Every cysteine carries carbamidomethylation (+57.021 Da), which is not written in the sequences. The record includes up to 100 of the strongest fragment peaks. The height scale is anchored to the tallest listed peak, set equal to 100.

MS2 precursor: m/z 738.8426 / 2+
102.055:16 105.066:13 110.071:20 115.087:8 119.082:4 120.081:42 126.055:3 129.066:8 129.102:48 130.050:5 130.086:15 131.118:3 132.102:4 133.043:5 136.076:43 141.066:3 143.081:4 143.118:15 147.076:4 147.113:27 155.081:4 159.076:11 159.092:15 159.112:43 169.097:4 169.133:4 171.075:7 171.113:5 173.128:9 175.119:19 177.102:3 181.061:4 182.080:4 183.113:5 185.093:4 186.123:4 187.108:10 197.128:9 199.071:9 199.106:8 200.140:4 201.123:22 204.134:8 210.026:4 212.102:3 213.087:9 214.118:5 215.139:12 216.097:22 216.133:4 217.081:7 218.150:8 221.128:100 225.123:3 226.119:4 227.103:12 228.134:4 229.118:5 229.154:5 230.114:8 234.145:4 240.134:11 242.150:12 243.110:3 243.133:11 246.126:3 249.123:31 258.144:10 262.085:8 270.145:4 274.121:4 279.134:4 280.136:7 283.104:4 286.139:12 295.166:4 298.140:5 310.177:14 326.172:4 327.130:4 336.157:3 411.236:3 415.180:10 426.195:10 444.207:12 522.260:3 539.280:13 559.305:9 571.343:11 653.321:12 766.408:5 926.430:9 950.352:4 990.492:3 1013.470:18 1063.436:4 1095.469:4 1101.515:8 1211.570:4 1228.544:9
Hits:
1. TFSQSCINTQYK: firm
Modifications: only the fixed ones
Molecular formula: C63H97N17O22S
Theoretical neutral mass: 1475.6715 Da
Error: -0.6 ppm
Matched intensity: 39%
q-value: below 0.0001
Protein: Serine protease 16 (prss59, F1Q7G9)
Taxon: Danio rerio
Measured neutral mass: 1475.671 Da
Assignments: {"221.13": "a2", "129.10": "y1-H2O", "136.08": "imm Y", "120.08": "imm F", "249.12": "b2", "147.11": "y1", "1013.47": "y8", "130.09": "y1-NH3", "310.18": "y2", "539.28": "y4", "653.32": "y5", "1228.54": "y10", "926.43": "y7", "766.41": "y6", "133.04": "imm C(cam)", "522.26": "y4-NH3", "336.16": "b3"}
Looks chimeric with: DGIEIEEDDEDAK (2+), giving y2 218.15, b3 286.14, b4 415.18, y8 950.35, y9 1063.44

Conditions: Derived from Danio rerio. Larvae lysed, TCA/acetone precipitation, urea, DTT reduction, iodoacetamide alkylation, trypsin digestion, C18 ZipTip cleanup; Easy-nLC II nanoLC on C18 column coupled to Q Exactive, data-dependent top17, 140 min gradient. Protease for the digest: trypsin. These spectra were measured on Q Exactive.